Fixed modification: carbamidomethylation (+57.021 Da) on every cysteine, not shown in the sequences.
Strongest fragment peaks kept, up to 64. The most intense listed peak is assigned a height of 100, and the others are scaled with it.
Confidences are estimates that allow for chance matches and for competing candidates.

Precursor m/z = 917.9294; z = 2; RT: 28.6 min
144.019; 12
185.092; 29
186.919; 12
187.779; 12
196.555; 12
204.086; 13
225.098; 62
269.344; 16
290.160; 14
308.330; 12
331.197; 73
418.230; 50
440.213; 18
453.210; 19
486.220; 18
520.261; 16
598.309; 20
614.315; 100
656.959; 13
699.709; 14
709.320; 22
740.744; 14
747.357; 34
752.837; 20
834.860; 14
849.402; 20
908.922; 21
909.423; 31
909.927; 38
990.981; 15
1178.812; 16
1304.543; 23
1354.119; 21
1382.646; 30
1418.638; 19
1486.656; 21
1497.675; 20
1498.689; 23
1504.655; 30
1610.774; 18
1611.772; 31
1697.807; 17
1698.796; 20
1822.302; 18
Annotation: 331.197 -> y3 +PSK | 418.230 -> y4 +S | 1382.646 -> y14 | 1497.675 -> y15 +D | 1610.774 -> y16 +L | 1697.807 -> y17 +S | 849.402 -> y17 2+ | 225.098 -> b2 +HS | 453.210 -> b4 +LD | 1304.543 -> b13 | 709.320 -> b14 2+ +I | 1504.655 -> b15 +S | 752.837 -> b15 2+ | 1486.656 -> b15-H2O | 908.922 -> precursor-H2O 2+ | 909.423 -> precursor-NH3 2+ | 185.092 -> int SP | 909.927 -> precursor-NH3 2+ iso1 | 1498.689 -> y15 iso1 | 1611.772 -> y16 iso1
Best candidate: HSLDTNNEGGSVAISPSK with a sodium ion in place of a proton (+21.982 Da) (unlocalised) [40%]

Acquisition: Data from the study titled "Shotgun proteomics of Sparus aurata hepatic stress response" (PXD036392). The biological source of the sample is Sparus aurata. Recorded for this sample: material: liver; trial: overcrowding; time: 54 days. The protein sample was treated with trypsin for digestion. The mass spectrometer used for acquisition was Q Exactive.